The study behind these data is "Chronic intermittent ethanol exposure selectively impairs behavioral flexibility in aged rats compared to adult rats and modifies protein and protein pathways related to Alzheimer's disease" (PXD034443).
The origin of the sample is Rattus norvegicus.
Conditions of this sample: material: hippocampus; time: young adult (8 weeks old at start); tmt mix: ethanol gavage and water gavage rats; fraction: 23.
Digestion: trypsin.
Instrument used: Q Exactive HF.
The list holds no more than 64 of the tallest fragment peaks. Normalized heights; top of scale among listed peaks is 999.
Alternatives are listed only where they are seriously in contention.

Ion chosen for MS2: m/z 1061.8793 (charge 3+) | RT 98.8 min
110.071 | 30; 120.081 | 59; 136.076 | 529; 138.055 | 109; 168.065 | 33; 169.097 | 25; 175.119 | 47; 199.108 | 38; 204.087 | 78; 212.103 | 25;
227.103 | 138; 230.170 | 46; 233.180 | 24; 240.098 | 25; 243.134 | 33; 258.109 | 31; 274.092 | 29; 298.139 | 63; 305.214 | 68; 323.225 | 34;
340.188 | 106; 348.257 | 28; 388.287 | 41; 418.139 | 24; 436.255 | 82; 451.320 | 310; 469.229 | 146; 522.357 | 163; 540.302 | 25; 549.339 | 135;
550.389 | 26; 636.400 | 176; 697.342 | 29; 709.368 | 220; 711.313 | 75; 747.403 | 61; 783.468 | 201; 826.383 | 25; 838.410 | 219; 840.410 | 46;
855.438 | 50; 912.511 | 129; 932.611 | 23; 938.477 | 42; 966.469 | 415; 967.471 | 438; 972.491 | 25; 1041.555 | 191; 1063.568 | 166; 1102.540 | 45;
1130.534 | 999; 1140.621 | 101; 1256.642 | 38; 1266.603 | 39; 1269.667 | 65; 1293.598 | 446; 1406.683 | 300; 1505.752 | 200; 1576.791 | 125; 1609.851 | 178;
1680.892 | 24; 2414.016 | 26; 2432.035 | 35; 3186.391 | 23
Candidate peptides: {"[TMTpro]-MLC[Carbamidomethyl]EQYYLVAPELEVEEFNAK[TMTpro]": "99%"}
Molecular formula: C132[13C]14H225N27[15N]4O43S2 | Precursor error: -0.1 ppm | Share of listed intensity explained: 51% | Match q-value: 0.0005 | From protein: Protein-serine/threonine kinase (Pdk3, A6IPZ9) | Protein positions: 206-226 | Organism: Rattus norvegicus | Stretches of unproven order: Y6-L13
Fragment annotation: 451.320 is y1 | 522.357 is y2 | 636.400 is y3 | 783.468 is y4 | 912.511 is y5 | 1041.555 is y6 | 1140.621 is y7 | 1269.667 is y8 | 436.255 is b1 | 549.339 is b2 | 709.368 is b3 | 838.410 is b4 | 966.469 is b5 | 938.477 is a5 | 298.139 is int APE | 340.188 is int PEL | 418.139 is int C[Carbamidomethyl]EQ | 469.229 is int PELE | 697.342 is int PELEVE | 120.081 is Imm-F | 136.076 is Imm-Y | 305.214 is whole tag | 967.471 is b5+i